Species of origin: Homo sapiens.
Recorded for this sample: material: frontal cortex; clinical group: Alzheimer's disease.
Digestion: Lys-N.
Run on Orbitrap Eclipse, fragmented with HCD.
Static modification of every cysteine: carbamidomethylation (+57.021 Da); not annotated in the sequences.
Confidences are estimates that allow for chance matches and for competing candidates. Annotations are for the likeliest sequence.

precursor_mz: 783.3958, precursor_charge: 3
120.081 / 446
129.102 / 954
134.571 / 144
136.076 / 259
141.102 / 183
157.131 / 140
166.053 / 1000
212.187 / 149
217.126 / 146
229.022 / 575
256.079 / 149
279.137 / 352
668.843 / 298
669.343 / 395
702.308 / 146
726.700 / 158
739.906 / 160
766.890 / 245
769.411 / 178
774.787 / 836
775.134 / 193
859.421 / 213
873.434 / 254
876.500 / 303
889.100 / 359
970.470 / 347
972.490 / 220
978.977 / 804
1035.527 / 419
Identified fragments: 166.053 y1, 978.977 b18 2+, 1035.527 b19 2+, 279.137 y2, 970.470 b18-NH3 2+, 873.434 b8, 972.490 b9
Putative IDs: {"KSSEIEQAVQSLDRNGVDLLM(+15.99)": "90%"}
PTMs: oxidation on M21
Explained intensity: 34%
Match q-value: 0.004
From protein: Actin-related protein 2/3 complex subunit 5-like protein (ARPC5L, Q9BPX5)
Protein positions: 89-109
Species: Homo sapiens
Neutral mass: 2347.166 Da
Residues whose order the peaks leave open: K1-A8, Q10-D18